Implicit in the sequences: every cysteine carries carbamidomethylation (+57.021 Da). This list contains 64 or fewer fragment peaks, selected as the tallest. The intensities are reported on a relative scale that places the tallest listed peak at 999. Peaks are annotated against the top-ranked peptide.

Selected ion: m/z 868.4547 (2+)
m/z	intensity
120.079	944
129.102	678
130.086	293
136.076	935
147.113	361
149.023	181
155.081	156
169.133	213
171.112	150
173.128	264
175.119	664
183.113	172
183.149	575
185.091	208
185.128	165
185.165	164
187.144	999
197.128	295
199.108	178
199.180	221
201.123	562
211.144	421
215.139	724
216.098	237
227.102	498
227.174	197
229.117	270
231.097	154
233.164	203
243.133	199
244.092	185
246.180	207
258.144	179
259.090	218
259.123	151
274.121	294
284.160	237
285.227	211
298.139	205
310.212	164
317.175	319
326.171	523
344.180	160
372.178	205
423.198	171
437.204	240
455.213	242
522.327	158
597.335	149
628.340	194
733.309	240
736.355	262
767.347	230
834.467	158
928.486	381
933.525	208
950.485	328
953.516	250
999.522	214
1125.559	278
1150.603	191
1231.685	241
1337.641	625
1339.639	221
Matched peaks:
m/z 147.11: y1 +K
m/z 246.18: y2 +V
m/z 736.36: y6
m/z 950.49: y8 +TI
m/z 1150.60: y10 +TV
m/z 215.14: b2 +TI
m/z 344.18: b3 +E
m/z 129.10: y1-H2O
m/z 130.09: y1-NH3
m/z 197.13: b2-H2O
m/z 326.17: b3-H2O
m/z 455.21: b4-H2O
m/z 187.14: a2
m/z 372.18: int IEE
Best hit: TIEELTVTITEMEVK, probability 99%
Modifications: none
Elemental formula: C75H130N16O28S
Monoisotopic mass: 1734.8961 Da
Precursor mass error: -0.7 ppm
Matched intensity: 28%
Backbone bonds with an ion: 7 of 14
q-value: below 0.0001
Order taken from the database: T1-I2, E4-L5, T6-V7, T8-I9, T10-E13

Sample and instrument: In terms of species, the sample is from Schistosoma mansoni. Sample conditions: material: male posterior third (back end); time: adult, 45 days after mouse infection; sex: male. For digestion, trypsin was used.